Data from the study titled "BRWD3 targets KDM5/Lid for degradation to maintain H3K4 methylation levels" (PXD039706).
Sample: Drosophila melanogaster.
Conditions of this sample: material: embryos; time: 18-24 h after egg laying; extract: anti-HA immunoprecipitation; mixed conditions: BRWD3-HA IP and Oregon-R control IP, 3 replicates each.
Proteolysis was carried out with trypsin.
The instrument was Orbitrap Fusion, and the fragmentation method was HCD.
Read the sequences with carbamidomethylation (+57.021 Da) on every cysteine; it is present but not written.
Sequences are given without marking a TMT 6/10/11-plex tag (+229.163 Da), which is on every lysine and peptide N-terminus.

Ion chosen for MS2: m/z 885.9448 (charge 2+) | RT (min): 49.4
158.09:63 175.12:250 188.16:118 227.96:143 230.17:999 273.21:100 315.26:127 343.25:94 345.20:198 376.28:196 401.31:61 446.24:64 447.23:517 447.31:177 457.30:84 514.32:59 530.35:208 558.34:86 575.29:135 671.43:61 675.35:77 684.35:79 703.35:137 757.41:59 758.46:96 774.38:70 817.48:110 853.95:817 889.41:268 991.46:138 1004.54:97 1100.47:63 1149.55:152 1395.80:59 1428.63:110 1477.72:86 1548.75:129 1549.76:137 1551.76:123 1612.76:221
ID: LNTISSSNYDGSQR, 99%
Mods: only the fixed ones; Monoisotopic mass: 1769.8747 Da; Precursor mass error: +0.2 ppm; Explained intensity: 41%; Bonds covered: 7 of 13; From protein: LD11117p (LpR2, Q7YU01); Position in protein: 790-803; Taxon: Drosophila melanogaster; Neutral mass: 1769.875 Da; Order not fixed by the main ion series: S6-D10, G11-Q13
Peak identities: 158.09 (y(1)-NH3), 175.12 (y(1)), 230.17 (tag ion), 315.26 (a(1)), 343.25 (b(1)), 447.23 (y(4)), 457.30 (b(2)), 530.35 (a(3)), 558.34 (b(3)), 671.43 (b(4)), 758.46 (b(5)), 1100.47 (y(10)), 1428.63 (y(13))